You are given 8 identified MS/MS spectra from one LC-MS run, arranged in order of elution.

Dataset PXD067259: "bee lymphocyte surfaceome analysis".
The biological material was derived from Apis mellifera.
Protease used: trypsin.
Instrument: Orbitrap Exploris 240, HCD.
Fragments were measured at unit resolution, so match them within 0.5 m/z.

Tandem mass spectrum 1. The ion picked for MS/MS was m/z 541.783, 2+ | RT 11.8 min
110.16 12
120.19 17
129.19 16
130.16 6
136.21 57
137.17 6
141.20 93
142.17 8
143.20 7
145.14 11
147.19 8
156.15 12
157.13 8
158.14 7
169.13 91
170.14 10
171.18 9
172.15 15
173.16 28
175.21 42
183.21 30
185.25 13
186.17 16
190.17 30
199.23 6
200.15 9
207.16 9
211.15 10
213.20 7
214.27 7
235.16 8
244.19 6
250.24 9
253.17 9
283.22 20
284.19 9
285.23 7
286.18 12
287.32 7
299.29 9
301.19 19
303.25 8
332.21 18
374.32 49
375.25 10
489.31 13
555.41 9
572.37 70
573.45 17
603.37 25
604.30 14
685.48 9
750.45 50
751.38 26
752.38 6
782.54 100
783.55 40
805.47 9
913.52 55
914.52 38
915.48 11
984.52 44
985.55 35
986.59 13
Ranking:
1. DGQPLPSNVR | very high, 99%
Intensity explained: 26%
Peaks accounted for:
- a(2), 145.14
- b(2), 173.16
- y(1), 175.21
- b(3)-H2O, 283.22
- b(3), 301.19
- y(5)-NH3, 555.41
- y(5), 572.37
- y(5) M+1, 573.45
- y(6), 685.48
- y(7), 782.54
- y(7) M+1, 783.55

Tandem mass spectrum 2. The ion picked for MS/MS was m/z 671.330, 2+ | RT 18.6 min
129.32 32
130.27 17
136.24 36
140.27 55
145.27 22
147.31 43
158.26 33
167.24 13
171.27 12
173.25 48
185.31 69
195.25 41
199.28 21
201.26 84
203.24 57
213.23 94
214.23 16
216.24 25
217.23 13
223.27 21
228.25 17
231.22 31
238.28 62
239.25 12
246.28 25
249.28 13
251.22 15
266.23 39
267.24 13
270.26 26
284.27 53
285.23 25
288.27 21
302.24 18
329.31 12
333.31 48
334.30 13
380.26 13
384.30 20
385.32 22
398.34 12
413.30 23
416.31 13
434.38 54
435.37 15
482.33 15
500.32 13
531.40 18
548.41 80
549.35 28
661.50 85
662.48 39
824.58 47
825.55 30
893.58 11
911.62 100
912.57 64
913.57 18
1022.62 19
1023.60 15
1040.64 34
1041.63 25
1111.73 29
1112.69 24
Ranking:
1. ETAESYLNTSVK | very high, 99%
Intensity explained: 55%
Peaks accounted for:
- imm Y, 136.24
- y(1), 147.31
- a(2), 203.24
- b(2)-H2O, 213.23
- y(2)-H2O, 228.25
- b(2), 231.22
- y(2), 246.28
- b(3)-H2O, 284.27
- b(3), 302.24
- y(3), 333.31
- b(4)-H2O, 413.30
- y(4)-H2O, 416.31
- y(4), 434.38
- y(4) M+1, 435.37
- b(5)-H2O, 500.32
- y(5)-NH3, 531.40
- y(5), 548.41
- y(5) M+1, 549.35
- y(6), 661.50
- y(7), 824.58
- y(7) M+1, 825.55
- y(8)-H2O, 893.58
- y(8), 911.62
- y(8) M+1, 912.57
- y(9)-H2O, 1022.62
- y(9), 1040.64
- y(9) M+1, 1041.63
- y(10), 1111.73
- y(10) M+1, 1112.69

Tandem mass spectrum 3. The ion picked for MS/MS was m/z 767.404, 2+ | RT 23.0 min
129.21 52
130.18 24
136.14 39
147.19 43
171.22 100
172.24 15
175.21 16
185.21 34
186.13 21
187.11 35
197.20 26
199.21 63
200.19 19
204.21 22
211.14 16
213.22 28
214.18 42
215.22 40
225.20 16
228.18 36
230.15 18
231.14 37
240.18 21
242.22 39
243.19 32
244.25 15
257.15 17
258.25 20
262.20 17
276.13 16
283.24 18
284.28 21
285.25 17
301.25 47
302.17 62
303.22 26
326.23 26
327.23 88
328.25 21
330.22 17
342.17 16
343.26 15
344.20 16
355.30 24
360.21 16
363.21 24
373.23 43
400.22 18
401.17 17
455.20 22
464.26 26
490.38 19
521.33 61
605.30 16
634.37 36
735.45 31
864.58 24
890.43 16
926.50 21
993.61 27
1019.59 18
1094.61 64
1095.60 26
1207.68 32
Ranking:
1. VVQLTEETLGTSEK | very high, 99%
Intensity explained: 39%
Peaks accounted for:
- y(1)-H2O, 129.21
- y(1), 147.19
- a(2), 171.22
- b(2), 199.21
- y(2)-H2O, 258.25
- y(2), 276.13
- b(3), 327.23
- y(3), 363.21
- y(4), 464.26
- y(5), 521.33
- y(6), 634.37
- y(7), 735.45
- y(8), 864.58
- y(9), 993.61
- y(10), 1094.61
- y(10) M+1, 1095.60
- y(11), 1207.68

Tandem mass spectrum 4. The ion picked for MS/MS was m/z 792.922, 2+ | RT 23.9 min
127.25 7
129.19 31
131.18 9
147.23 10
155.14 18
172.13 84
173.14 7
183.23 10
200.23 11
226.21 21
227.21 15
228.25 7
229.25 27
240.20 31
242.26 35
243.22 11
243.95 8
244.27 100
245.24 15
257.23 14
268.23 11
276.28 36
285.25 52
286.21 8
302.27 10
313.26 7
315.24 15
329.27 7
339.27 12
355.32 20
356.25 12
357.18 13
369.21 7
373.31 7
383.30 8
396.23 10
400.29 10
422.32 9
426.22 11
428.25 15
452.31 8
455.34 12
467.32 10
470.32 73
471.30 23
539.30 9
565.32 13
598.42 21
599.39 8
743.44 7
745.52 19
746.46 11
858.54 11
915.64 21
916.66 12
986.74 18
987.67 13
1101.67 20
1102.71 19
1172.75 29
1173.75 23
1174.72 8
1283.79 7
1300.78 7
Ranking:
1. GNLQADAGIFKPEPK | very high, 99%
Intensity explained: 60%
Peaks accounted for:
- y(1)-H2O, 129.19
- y(1), 147.23
- b(2)-NH3, 155.14
- b(2), 172.13
- y(2)-H2O, 226.21
- y(2), 244.27
- a(3), 257.23
- b(3)-NH3, 268.23
- b(3), 285.25
- y(3)-H2O, 355.32
- y(3), 373.31
- b(4)-NH3, 396.23
- y(4)-H2O, 452.31
- b(5)-NH3, 467.32
- y(4), 470.32
- y(4) M+1, 471.30
- y(5), 598.42
- b(6), 599.39
- y(6), 745.52
- y(6) M+1, 746.46
- y(7), 858.54
- y(8), 915.64
- y(8) M+1, 916.66
- y(9), 986.74
- y(10), 1101.67
- y(11), 1172.75
- y(11) M+1, 1173.75
- y(12)-NH3, 1283.79
- y(12), 1300.78

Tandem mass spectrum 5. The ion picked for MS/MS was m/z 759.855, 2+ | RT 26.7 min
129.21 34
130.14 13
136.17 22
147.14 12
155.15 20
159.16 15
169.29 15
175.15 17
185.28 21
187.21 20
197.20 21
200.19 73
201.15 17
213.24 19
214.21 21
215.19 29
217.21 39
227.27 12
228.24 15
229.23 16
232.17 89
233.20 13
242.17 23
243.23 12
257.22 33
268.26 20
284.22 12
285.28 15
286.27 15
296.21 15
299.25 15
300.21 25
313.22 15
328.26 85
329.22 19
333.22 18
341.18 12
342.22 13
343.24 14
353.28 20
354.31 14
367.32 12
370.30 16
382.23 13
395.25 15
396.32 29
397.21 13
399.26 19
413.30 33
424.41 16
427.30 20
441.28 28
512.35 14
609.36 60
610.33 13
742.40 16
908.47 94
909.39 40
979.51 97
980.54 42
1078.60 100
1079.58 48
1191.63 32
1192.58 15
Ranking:
1. AGAQIVAPSDMMDGR | very high, 99%
Intensity explained: 56%
Peaks accounted for:
- b(2), 129.21
- y(1), 175.15
- b(3), 200.19
- y(2)-H2O, 214.21
- y(2)-NH3, 215.19
- y(2), 232.17
- a(4), 300.21
- b(4), 328.26
- b(5)-NH3, 424.41
- b(5), 441.28
- a(6), 512.35
- y(5), 609.36
- y(5) M+1, 610.33
- y(8), 908.47
- y(8) M+1, 909.39
- y(9), 979.51
- y(9) M+1, 980.54
- y(10), 1078.60
- y(10) M+1, 1079.58
- y(11), 1191.63
- y(11) M+1, 1192.58

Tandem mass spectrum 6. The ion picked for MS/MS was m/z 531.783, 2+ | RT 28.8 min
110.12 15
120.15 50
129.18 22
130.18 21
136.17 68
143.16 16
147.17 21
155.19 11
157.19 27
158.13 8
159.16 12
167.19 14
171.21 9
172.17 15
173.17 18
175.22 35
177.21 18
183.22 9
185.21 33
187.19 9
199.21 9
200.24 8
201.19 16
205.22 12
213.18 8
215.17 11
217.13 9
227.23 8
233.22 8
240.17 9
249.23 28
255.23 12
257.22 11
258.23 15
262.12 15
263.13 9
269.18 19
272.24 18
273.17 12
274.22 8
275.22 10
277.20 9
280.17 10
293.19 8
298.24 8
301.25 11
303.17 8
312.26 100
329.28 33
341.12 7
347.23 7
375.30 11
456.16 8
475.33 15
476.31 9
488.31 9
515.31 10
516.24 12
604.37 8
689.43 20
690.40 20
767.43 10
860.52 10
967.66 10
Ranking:
1. GFGISISEPR | very high, 99%
Intensity explained: 23%
Peaks accounted for:
- imm F, 120.15
- y(1)-H2O, 157.19
- y(1), 175.22
- a(2), 177.21
- b(2)-H2O, 187.19
- b(2), 205.22
- y(2)-NH3, 255.23
- b(3), 262.12
- y(2), 272.24
- y(5)++, 301.25
- a(4), 347.23
- b(4), 375.30
- y(4), 488.31

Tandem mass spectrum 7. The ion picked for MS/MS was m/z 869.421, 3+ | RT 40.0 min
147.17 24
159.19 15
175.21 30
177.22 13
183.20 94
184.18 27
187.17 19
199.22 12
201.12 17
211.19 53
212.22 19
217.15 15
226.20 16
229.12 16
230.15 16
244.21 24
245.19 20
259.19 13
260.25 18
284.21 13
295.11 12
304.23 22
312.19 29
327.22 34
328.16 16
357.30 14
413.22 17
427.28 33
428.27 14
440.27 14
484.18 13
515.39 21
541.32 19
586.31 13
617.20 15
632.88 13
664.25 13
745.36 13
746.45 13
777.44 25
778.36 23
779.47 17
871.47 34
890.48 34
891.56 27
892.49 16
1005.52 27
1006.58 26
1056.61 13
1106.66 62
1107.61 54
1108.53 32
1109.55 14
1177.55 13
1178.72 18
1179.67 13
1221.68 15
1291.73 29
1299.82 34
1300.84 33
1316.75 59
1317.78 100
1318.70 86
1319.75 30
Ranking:
1. KDEEDKIDGFIPITDINTEEER | very high, 99%
Intensity explained: 27%
Peaks accounted for:
- y(1), 175.21
- b(3)++, 187.17
- y(3)++, 217.15
- b(2)-H2O, 226.20
- b(2), 244.21
- y(2), 304.23
- b(5), 617.20
- y(17)+++, 664.25
- b(6), 745.36
- y(6), 777.44
- y(7), 890.48
- y(8), 1005.52
- y(9), 1106.66
- y(9) M+1, 1107.61
- b(10), 1177.55
- y(11), 1316.75

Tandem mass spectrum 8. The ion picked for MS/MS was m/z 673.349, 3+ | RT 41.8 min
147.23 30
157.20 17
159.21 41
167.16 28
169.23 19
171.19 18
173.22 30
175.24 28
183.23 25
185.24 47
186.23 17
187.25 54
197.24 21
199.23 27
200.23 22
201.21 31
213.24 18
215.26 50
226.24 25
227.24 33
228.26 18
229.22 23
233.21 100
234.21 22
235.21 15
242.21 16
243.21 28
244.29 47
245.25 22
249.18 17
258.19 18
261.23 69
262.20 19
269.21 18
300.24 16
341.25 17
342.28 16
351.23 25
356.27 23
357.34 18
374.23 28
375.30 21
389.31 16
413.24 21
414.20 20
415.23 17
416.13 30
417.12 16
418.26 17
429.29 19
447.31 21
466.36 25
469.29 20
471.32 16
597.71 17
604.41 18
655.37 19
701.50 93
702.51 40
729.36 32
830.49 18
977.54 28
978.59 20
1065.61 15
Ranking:
1. LPSGNPYIAQFEPTNTLR | high, 90%
Intensity explained: 21%
Peaks accounted for:
- y(1)-H2O, 157.20
- y(1), 175.24
- a(2), 183.23
- y(3), 389.31
- b(5), 469.29
- y(5), 604.41
- y(6), 701.50
- y(6) M+1, 702.51
- b(7), 729.36
- y(7), 830.49
- y(8), 977.54
- y(8) M+1, 978.59